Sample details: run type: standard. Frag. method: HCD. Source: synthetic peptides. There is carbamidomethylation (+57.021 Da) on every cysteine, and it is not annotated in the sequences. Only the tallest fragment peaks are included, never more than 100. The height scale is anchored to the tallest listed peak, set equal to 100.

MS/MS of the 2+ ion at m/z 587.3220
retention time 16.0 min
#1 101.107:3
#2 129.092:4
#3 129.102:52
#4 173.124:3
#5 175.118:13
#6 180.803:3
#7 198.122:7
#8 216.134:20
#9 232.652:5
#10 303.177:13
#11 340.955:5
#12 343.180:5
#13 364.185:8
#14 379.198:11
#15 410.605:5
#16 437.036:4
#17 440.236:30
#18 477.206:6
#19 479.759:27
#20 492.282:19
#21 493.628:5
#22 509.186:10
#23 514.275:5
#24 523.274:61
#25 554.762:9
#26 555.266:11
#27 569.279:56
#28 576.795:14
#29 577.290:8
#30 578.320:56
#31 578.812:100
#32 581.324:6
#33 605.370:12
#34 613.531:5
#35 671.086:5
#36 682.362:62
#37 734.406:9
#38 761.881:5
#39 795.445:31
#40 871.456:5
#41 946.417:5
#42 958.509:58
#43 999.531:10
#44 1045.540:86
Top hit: KSYLIEHQR [99%]
PTMs: none
Precursor error: -0.6 ppm
Matched intensity: 79%
Backbone bonds with an ion: 8 of 8
Residues the ladder does not order: none
Peak assignments:
101.107: a1
175.118: y1
198.122: b2-H2O
216.134: b2
303.177: y2
364.185: int(SYL)
379.198: b3
440.236: y3
479.759: y7^2
492.282: b4
523.274: y8^2
569.279: y4
578.320: parent-H2O^2
578.812: parent-NH3^2
605.370: b5
682.362: y5
734.406: b6
795.445: y6
958.509: y7
999.531: b8
1045.540: y8